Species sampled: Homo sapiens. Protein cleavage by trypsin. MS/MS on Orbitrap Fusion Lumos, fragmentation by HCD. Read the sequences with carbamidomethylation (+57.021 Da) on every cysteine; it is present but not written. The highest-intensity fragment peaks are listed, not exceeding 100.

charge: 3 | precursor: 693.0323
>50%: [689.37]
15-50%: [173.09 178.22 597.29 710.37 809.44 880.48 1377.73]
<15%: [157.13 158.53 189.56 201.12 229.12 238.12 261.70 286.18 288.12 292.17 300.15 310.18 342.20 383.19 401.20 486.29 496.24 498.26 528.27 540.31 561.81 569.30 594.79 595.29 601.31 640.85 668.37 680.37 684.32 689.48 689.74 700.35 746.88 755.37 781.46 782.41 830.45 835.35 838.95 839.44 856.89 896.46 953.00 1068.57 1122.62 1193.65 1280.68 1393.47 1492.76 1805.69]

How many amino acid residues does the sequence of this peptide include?
Number of residues: 19.

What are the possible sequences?
TALDLADPSAK[GG]AVLTGEYK
Confidence: firm
Lower-ranked matches: none close

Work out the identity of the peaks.
173.09 is b2, 201.12 is internal LD-CO, 229.12 is internal LD, 286.18 is b3, 288.12 is internal TGE, 292.17 is y2-H2O, 300.15 is internal ALD, 310.18 is y2, 342.20 is internal LDL, 383.19 is b4-H2O, 401.20 is b4, 496.24 is y4, 498.26 is internal PSAK[GG], 561.81 is y9++, 569.30 is internal PSAK[GG]A, 597.29 is y5, 640.85 is y11++, 668.37 is internal PSAK[GG]AV, 680.37 is y12-H2O++, 689.37 is y12++, 700.35 is b7, 710.37 is y6, 746.88 is y13++, 782.41 is y14++, 809.44 is y7, 838.95 is y15++, 880.48 is y8, 896.46 is y16++, 953.00 is y17++, 1122.62 is y9, 1193.65 is y10, 1280.68 is y11, 1377.73 is y12, 1492.76 is y13

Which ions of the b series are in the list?
b2, b3, b4 and b7.

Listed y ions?
y2, y4, y5, y6, y7, y8, y9, y10, y11, y12, y13, y14, y15, y16 and y17.

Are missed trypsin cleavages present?
Missed cleavages: none.